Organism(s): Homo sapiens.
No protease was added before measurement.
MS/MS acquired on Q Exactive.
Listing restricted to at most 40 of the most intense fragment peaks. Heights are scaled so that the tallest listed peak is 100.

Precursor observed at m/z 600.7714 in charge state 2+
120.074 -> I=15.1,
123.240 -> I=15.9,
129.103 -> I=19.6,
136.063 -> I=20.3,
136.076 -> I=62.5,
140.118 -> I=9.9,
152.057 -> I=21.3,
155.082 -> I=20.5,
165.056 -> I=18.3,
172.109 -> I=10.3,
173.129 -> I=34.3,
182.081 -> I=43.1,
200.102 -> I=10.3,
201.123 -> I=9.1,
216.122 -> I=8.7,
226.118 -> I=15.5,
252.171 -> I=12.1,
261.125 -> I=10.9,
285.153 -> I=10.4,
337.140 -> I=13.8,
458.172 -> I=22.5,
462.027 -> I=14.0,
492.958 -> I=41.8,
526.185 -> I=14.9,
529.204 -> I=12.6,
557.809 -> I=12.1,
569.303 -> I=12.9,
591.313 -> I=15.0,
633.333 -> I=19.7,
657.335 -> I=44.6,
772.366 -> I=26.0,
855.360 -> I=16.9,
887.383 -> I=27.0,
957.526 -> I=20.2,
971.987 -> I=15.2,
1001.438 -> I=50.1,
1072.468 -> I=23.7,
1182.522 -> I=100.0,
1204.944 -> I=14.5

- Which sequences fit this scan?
  QANDDARTFY
Conf.: very high, 99%

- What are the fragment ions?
  136.076	imm Y
1001.438	y8
657.335	y5
182.081	y1
887.383	y7
772.366	y6
1072.468	y9
855.360	b8-NH3
526.185	b5-H2O
172.109	a2
200.102	b2

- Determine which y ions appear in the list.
  y1, y5, y6, y7, y8 and y9.